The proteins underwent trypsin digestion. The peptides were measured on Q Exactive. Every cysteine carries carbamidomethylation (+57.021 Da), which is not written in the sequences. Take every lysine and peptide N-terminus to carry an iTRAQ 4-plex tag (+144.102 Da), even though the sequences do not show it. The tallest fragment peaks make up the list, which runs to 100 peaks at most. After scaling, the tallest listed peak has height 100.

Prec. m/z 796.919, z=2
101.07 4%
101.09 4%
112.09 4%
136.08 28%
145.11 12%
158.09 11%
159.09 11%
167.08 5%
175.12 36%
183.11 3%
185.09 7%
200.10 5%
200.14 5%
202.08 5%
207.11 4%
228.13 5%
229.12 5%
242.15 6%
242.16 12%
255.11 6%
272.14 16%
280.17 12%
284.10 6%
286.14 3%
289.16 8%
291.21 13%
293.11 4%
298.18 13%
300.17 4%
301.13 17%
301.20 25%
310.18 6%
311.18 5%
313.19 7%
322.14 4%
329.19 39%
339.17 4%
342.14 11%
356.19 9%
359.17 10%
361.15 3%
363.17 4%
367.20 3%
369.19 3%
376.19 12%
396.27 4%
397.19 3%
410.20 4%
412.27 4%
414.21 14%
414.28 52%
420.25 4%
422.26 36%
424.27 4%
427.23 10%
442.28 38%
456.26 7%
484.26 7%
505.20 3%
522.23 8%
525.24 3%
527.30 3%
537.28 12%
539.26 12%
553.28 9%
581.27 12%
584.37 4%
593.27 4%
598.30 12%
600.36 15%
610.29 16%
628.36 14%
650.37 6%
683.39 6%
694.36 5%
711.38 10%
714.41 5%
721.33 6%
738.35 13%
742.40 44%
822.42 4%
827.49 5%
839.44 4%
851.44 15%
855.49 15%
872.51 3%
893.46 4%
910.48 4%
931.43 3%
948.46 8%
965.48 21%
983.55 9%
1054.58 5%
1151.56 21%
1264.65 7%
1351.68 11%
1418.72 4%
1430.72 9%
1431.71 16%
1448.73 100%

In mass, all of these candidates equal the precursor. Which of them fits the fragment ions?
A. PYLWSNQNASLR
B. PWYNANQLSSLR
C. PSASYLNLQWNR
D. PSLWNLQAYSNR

(D)

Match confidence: near certain, 99%
Annotated peaks: y1 +R (175.12); y2 +N (289.16); y3 +S (376.19); y4 +Y (539.26); y5 +A (610.29); y6 +Q (738.35); y7 +L (851.44); y8 +N (965.48); y9 +W (1151.56); y10 +L (1264.65); y11 +S (1351.68); b1 +P (242.16); b2 +S (329.19); b3 +L (442.28); b4 +W (628.36); b5 +N (742.40); b6 +L (855.49); b7 +Q (983.55); b8 +A (1054.58); b11 +YSN (1418.72); y1-NH3 (158.09); y2-NH3 (272.14); y3-NH3 (359.17); y4-NH3 (522.23); y5-NH3 (593.27); y6-NH3 (721.33); y8-NH3 (948.46); b2-H2O (311.18); b3-H2O (424.27); a2 (301.20); a3 (414.28); a4 (600.36); a5 (714.41); a6 (827.49); int QA (200.10); int NL-CO (200.14); int SN (202.08); int NL (228.13); int LQ (242.15); int LW (300.17); int WN (301.13); int LQA (313.19); int AYS (322.14); int NLQ (356.19); int QAY (363.17); int LWN (414.21); int NLQA (427.23); int LWNL (527.30); immonium Q (101.07); immonium R-NH3 (112.09); immonium Y (136.08); immonium W (159.09); whole tag (145.11)